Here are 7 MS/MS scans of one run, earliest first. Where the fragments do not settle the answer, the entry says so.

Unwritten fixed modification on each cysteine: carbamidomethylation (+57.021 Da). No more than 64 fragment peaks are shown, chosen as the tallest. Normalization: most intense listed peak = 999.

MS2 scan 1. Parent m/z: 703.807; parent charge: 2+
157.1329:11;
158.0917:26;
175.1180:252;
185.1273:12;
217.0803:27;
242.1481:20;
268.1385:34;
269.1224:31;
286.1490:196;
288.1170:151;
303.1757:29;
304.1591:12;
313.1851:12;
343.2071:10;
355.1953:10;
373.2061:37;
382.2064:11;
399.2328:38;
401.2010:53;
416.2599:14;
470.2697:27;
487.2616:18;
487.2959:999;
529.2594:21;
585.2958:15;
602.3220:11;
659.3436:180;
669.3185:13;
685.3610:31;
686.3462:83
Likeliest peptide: none found
Measured neutral mass: 1405.599 Da

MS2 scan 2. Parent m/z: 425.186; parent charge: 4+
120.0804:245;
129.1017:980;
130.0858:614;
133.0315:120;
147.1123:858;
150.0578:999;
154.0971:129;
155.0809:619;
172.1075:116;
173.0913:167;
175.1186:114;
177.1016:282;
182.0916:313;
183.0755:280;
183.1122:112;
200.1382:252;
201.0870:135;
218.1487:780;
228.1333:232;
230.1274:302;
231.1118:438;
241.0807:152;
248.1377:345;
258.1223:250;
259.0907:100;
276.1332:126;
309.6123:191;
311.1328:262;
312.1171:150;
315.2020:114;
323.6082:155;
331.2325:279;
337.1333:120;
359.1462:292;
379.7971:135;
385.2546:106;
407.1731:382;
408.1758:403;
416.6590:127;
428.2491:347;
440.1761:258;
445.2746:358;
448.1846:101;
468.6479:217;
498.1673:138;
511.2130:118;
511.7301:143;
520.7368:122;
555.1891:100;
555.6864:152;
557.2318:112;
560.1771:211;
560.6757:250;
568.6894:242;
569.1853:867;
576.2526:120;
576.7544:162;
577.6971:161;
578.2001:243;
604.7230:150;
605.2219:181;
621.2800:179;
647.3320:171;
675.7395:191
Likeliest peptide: QAEEAEEQSNVNLAK + a calcium ion in place of two protons (+37.947 Da) (site open) (confidence 40%); else anything else (confidence 60%)
Measured neutral mass: 1696.715 Da
Matched peaks: 129.1017 -> y1-H2O | 130.0858 -> y1-NH3 | 147.1123 -> y1 | 172.1075 -> a2 | 182.0916 -> b2-H2O | 183.0755 -> b2-NH3 | 200.1382 -> y2-H2O | 218.1487 -> y2 | 311.1328 -> b3-H2O | 312.1171 -> b3-NH3 | 331.2325 -> y3 | 428.2491 -> y4-NH3 | 440.1761 -> b4-H2O | 445.2746 -> y4 | 511.2130 -> b5-H2O | 511.7301 -> y9-H2O++ | 520.7368 -> y9++ | 576.2526 -> y10-H2O++ | 576.7544 -> y10-H2O++ M+1

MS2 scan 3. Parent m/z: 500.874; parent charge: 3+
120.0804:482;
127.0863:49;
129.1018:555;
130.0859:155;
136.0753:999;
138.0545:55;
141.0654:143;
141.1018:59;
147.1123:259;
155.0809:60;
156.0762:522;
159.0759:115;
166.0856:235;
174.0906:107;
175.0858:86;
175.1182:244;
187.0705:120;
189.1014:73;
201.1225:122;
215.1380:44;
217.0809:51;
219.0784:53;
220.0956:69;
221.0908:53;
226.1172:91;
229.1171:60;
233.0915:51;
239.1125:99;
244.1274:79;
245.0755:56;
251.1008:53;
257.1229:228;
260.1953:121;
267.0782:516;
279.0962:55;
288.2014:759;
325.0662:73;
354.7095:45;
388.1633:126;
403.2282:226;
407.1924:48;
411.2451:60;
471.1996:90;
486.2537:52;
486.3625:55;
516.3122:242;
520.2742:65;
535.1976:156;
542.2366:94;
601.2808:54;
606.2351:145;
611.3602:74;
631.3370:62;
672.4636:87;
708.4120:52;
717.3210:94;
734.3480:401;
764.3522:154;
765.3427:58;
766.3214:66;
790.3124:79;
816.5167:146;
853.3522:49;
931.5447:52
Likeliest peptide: YDKIEDMAM(ox)MTH (confidence 95%); else YDKIEDMAMM(ox)TH (confidence 5%)
Positional isomers that this scan does not fully resolve.
Cleavages seen: 8 of 11
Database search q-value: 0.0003
Measured neutral mass: 1499.600 Da
Specificity: one end was not made by the enzyme
Matched peaks for the first candidate: 136.0753 -> imm(Y) | 156.0762 -> y1 | 239.1125 -> y2-H2O | 251.1008 -> a2 | 257.1229 -> y2 | 279.0962 -> b2 | 388.1633 -> y3 | 407.1924 -> b3 | 471.1996 -> y4-CH4SO | 486.2537 -> internal-DKIE | 520.2742 -> b4 | 535.1976 -> y4 | 542.2366 -> y5-CH4SO | 606.2351 -> y5

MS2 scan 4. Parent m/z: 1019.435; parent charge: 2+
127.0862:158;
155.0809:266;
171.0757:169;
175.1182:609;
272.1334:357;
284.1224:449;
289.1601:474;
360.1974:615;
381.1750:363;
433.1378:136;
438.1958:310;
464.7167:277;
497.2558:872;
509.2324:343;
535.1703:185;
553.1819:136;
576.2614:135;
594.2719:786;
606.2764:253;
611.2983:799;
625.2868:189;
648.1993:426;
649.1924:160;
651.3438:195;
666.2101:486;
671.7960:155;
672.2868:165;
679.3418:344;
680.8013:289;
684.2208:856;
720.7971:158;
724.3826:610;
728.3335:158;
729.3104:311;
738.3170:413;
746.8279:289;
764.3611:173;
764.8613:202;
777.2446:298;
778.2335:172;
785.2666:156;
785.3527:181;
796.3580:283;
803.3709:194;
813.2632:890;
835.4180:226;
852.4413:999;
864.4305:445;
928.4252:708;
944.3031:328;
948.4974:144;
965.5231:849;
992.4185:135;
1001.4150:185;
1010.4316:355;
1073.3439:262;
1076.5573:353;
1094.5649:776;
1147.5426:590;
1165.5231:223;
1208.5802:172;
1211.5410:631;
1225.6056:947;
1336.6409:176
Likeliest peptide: no confident match
Measured neutral mass: 2036.855 Da

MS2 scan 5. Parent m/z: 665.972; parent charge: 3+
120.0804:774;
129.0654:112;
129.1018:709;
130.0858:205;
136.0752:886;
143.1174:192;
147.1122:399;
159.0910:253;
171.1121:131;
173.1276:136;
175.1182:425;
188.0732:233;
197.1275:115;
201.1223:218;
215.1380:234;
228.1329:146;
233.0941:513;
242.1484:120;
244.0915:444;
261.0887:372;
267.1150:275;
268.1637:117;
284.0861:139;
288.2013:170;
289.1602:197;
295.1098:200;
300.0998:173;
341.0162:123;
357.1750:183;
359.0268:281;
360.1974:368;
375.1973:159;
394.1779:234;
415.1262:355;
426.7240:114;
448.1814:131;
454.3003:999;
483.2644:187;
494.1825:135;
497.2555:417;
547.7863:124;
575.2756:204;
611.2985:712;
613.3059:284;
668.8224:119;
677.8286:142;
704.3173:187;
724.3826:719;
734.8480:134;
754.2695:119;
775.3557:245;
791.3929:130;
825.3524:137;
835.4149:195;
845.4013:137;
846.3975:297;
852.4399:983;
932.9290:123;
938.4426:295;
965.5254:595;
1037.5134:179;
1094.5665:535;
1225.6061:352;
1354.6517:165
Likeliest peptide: MEGD(-h2o)LNEMEIQLNHANR (confidence 80%); else anything else (confidence 20%)
Measured neutral mass: 1994.894 Da
Matched peaks: 175.1182 -> y1 | 228.1329 -> internal-LN | 233.0941 -> a2 | 242.1484 -> internal-IQ | 244.0915 -> internal-NE | 261.0887 -> b2 | 284.0861 -> internal-EGD(-h2o) | 289.1602 -> y2 | 300.0998 -> b3-H2O | 357.1750 -> internal-LNE | 360.1974 -> y3 | 415.1262 -> b4 | 426.7240 -> y7++ | 483.2644 -> y8++ | 497.2555 -> y4 | 547.7863 -> y9++ | 611.2985 -> y5 | 613.3059 -> y10++ | 668.8224 -> y11-H2O++ | 677.8286 -> y11++ | 724.3826 -> y6 | 734.8480 -> y12++ | 754.2695 -> b7-NH3 | 791.3929 -> y13++ | 835.4149 -> y7-NH3 | 852.4399 -> y7 | 932.9290 -> y16++ | 965.5254 -> y8 | 1094.5665 -> y9 | 1225.6061 -> y10 | 1354.6517 -> y11

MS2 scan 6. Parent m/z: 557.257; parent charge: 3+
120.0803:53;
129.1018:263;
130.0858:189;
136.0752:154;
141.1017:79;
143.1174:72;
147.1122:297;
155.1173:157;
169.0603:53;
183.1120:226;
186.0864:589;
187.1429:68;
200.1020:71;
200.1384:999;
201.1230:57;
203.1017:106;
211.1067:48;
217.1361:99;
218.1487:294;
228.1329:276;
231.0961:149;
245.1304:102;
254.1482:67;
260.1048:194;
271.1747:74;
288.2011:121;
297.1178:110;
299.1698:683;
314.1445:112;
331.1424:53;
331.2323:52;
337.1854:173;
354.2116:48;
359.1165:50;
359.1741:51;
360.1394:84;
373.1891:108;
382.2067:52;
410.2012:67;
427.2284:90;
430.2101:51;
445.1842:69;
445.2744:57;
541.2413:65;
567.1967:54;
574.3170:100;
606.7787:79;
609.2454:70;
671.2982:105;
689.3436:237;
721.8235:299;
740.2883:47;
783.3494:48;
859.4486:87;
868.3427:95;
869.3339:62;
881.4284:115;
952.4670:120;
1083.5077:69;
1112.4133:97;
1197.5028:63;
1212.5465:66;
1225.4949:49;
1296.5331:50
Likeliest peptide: no reliable match
Measured neutral mass: 1668.749 Da

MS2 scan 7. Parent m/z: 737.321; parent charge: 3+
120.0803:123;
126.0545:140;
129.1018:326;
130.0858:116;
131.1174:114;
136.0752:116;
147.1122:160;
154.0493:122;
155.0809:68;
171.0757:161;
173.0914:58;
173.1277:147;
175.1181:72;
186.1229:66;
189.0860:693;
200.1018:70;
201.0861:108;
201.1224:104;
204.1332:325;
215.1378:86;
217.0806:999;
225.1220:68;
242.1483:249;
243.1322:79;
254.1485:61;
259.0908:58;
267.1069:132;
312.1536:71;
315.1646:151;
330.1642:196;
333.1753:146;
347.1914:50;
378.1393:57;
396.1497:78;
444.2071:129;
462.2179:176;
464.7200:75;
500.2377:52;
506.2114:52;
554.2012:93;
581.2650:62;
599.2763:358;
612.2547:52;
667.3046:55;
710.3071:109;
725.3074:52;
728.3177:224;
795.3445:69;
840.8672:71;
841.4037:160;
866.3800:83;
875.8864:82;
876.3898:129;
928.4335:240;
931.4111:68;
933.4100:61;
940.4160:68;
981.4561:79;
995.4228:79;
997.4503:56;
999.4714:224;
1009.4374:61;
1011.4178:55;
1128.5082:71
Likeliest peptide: SELQASLEEAEASLEHEEGK with an aluminium ion in place of three protons (+23.958 Da); the site is not settled (confidence 90%)
Source protein: Myosin-4 (Myh4, Q5SX39)
Protein positions: 1542-1561
Measured neutral mass: 2208.941 Da
Matched peaks: 129.1018 -> y1-H2O | 130.0858 -> y1-NH3 | 147.1122 -> y1 | 173.0914 -> internal-EA-CO | 173.1277 -> internal-SL-CO | 186.1229 -> y2-H2O | 189.0860 -> a2 | 200.1018 -> internal-QA | 201.0861 -> internal-EA | 201.1224 -> internal-SL | 204.1332 -> y2 | 215.1378 -> internal-EL-CO | 217.0806 -> b2 | 225.1220 -> internal-EL-H2O | 242.1483 -> internal-LQ | 243.1322 -> internal-EL | 259.0908 -> internal-EE | 267.1069 -> internal-EH | 312.1536 -> b3-H2O | 315.1646 -> y3-H2O | 330.1642 -> b3 | 333.1753 -> y3 | 378.1393 -> internal-EHE-H2O | 396.1497 -> internal-EHE | 444.2071 -> y4-H2O | 462.2179 -> y4 | 464.7200 -> y8++ | 500.2377 -> y9++ | 581.2650 -> y5-H2O | 599.2763 -> y5 | 710.3071 -> y6-H2O | 728.3177 -> y6 | 841.4037 -> y7 | 928.4335 -> y8 | 981.4561 -> y9-H2O | 997.4503 -> y18++ | 999.4714 -> y9 | 1011.4178 -> b9 | 1128.5082 -> y10

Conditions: The sample was taken from Mus musculus. The study examines how pancreatic cancer-induced cachexia changes the active kinome of skeletal muscle. Mice received orthotopic pancreatic cancer cells or a sham surgery. Quadriceps muscle was collected when tumour-bearing mice showed cachexia and was profiled by kinase inhibitor bead enrichment and LC-MS/MS. The sample: strain: C57BL/6J; material: quadriceps muscle; extract: multiplexed kinase inhibitor bead enrichment. Proteolysis: trypsin. The instrument was Q Exactive HF, and the fragmentation method was HCD.